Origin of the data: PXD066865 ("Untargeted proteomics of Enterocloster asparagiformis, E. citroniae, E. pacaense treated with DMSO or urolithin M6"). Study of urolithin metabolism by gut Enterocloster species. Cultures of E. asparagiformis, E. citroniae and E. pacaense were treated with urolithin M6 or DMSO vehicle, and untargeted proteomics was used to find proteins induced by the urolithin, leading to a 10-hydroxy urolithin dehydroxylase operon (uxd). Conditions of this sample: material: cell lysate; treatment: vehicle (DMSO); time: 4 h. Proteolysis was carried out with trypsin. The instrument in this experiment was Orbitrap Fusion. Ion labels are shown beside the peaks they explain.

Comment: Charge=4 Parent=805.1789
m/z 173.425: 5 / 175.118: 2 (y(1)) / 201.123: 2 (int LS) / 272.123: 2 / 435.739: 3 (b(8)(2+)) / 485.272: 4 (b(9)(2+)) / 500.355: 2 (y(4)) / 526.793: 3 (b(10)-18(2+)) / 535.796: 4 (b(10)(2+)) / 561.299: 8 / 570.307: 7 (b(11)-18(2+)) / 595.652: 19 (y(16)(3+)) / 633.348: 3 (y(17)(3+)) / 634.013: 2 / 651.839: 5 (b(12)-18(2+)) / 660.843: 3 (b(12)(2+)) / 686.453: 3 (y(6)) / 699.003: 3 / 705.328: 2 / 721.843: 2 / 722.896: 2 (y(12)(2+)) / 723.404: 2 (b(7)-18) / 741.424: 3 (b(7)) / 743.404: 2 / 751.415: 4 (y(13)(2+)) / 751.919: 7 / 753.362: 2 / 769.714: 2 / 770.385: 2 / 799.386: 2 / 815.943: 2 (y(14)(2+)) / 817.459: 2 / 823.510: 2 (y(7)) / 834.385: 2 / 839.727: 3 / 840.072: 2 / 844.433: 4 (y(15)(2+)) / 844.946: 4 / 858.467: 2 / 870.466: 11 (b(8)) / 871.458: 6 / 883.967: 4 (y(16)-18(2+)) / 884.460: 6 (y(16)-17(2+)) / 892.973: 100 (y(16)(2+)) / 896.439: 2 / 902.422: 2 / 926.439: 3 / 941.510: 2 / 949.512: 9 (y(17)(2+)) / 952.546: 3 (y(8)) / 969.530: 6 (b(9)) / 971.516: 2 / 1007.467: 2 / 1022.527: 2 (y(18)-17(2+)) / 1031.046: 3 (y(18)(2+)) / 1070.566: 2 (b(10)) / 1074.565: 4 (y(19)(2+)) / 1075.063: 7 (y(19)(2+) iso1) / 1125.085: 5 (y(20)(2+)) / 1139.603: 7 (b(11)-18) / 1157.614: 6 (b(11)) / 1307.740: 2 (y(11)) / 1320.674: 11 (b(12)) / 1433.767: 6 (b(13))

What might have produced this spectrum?
VRLSN(deam)GIEVTSYIPGEGHNLQEHSVVLIR
Certainty: 90%
Next best: none close

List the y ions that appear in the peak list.
y1, y4, y6, y7, y8, y11, y12, y13, y14, y15, y16, y17, y18, y19 and y20.